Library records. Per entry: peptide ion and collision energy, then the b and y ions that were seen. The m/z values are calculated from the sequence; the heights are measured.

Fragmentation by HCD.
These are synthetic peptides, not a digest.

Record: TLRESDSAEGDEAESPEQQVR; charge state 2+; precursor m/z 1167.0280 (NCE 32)
175.119 21 y1
274.187 8 y2
500.283 6 b4
530.305 27 y4
702.342 100 b6
756.400 17 y6
843.432 33 y7
972.474 7 y8
989.453 20 b9
1043.512 25 y9
1161.502 52 b11
1172.554 55 y10
1290.544 10 b12
1344.603 21 y12
1473.645 8 y13
1577.656 6 b15
1631.714 42 y15
1833.773 9 y17

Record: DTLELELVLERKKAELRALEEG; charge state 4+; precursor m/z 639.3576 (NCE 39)
217.082 78 b2
330.166 9 b3
459.209 8 b4
558.306 5 y10 2+
618.698 8 y16 3+
674.347 5 y6
699.407 7 y18 3+
700.404 34 y12 2+
764.926 24 y13 2+
784.456 6 b13 2+
787.431 40 y7
821.468 91 y14 2+
871.002 100 y15 2+
916.473 14 y8
927.544 95 y16 2+
987.511 24 y9
992.065 77 y17 2+
1048.607 43 y18 2+
1113.129 19 y19 2+
1115.605 9 y10
1243.700 6 y11

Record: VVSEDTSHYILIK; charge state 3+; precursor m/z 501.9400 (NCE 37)
147.113 100 y1
199.144 44 b2
260.197 50 y2
286.176 1 b3
373.281 25 y3
393.747 8 y6 2+
415.219 4 b4
437.263 5 y7 2+
486.365 17 y4
487.787 10 y8 2+
545.301 13 y9 2+
609.822 7 y10 2+
649.428 21 y5
653.338 28 y11 2+
702.872 2 y12 2+
718.325 7 b7
786.487 20 y6
873.519 20 y7
974.567 12 y8
1089.594 20 y9
1218.636 2 y10
1305.668 2 y11

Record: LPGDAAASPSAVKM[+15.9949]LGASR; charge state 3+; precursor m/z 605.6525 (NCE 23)
175.119 4 y1
211.144 15 b2
268.166 3 b3
325.668 4 y6 2+
383.193 15 b4
389.716 6 y7 2+
390.210 6 y4
439.250 3 y8 2+
454.230 10 b5
503.294 4 y5
525.267 8 b6
566.811 10 y11 2+
596.304 27 b7
610.327 21 y12 2+
645.845 37 y13 2+
650.329 15 y6
656.832 5 b14 2+
681.364 44 y14 2+
683.336 5 b8
716.882 33 y15 2+
774.396 14 y16 2+
778.424 9 y7
780.389 3 b9
802.907 100 y17 2+
851.433 33 y18 2+
938.458 7 b11
1037.526 9 b12

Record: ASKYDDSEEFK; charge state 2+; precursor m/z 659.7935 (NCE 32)
147.113 28 y1
159.076 8 b2
287.171 11 b3
294.181 37 y2
423.224 10 y3
450.235 14 b4
565.262 5 b5
580.759 34 y9 2+
624.275 17 y10 2+
639.298 17 y5
680.289 5 b6
754.325 19 y6
869.352 45 y7
1025.406 8 b9
1032.416 100 y8
1160.511 11 y9

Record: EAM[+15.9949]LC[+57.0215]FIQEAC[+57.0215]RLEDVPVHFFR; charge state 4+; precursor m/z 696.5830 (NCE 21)
175.119 2 y1
201.087 2 b2
303.661 2 y4 2+
348.122 13 b3
401.722 9 y6 2+
451.256 52 y7 2+
461.206 7 b4
525.601 5 y12 3+
549.280 2 y13 3+
573.291 2 y9 2+
592.295 17 y14 3+
606.315 3 y4
621.237 2 b5
634.981 36 y15 3+
672.676 42 y16 3+
721.698 68 y17 3+
775.042 100 y18 3+
802.436 8 y6
812.737 45 y19 3+
823.417 3 y13 2+
861.748 9 y20 3+
887.938 4 y14 2+
941.910 9 b15 2+
951.968 7 y15 2+
1082.044 3 y17 2+

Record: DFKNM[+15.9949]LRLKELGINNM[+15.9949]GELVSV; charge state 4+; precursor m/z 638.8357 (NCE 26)
118.086 27 y1
205.118 100 y2
263.103 3 b2
304.187 4 y3
581.824 4 b9 2+
601.658 7 b15 3+
650.669 9 b16 3+
669.677 10 b17 3+
702.887 3 b11 2+
712.691 96 b18 3+
750.385 51 b19 3+
844.961 5 b14 2+
1068.532 21 b18 2+
1125.074 17 b19 2+

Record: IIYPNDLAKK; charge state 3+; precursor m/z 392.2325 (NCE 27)
147.113 11 y1
227.175 18 b2
230.168 1 y4 2+
275.208 4 y2
344.703 3 y6 2+
346.245 10 y3
390.239 1 b3
393.229 100 y7 2+
459.329 8 y4
474.761 66 y8 2+
514.792 7 b9 2+
688.399 22 y6
785.452 64 y7
948.515 1 y8

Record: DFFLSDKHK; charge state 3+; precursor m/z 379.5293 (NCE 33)
142.589 1 y2 2+
147.113 21 y1
206.637 2 y3 2+
263.103 16 b2
264.150 2 y4 2+
284.172 83 y2
307.666 19 y5 2+
364.208 24 y6 2+
410.171 1 b3
412.267 28 y3
437.743 12 y7 2+
511.277 1 y8 2+
527.294 15 y4
614.326 100 y5
727.410 23 y6
874.478 1 y7

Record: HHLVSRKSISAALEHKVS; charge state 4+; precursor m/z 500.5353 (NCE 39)
106.050 47 y1
138.066 8 b2 2+
205.118 7 y2
235.640 12 y4 2+
275.125 100 b2
300.161 11 y5 2+
333.213 31 y3
353.545 2 b9 3+
356.703 9 y6 2+
365.709 2 b6 2+
382.556 3 b10 3+
388.209 15 b3
392.222 5 y7 2+
406.235 7 b11 3+
429.756 4 b7 2+
429.914 3 b12 3+
470.272 37 y4
473.272 7 b8 2+
487.278 7 b4
529.815 5 b9 2+
571.314 3 y11 2+
573.331 8 b10 2+
599.008 6 b16 3+
599.315 19 y5
608.849 18 b11 2+
621.358 5 y17 3+
635.362 7 y12 2+
644.368 21 b12 2+
700.910 5 b13 2+
712.399 10 y6
713.412 3 y13 2+
756.928 4 y14 2+
765.431 8 b14 2+
783.436 5 y7

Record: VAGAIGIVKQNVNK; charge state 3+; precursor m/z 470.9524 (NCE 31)
147.113 10 y1
171.113 35 b2
228.134 8 b3
261.156 22 y2
299.171 26 b4
360.224 3 y3
365.714 2 y6 2+
412.255 8 b5
415.248 5 y7 2+
469.277 3 b6
471.790 4 y8 2+
474.267 8 y4
500.301 42 y9 2+
556.843 29 y10 2+
582.361 3 b7
592.362 10 y11 2+
602.326 15 y5
620.872 100 y12 2+
656.391 92 y13 2+
730.421 28 y6
829.489 43 y7
942.573 11 y8
999.595 47 y9
1051.626 4 b11
1112.679 4 y10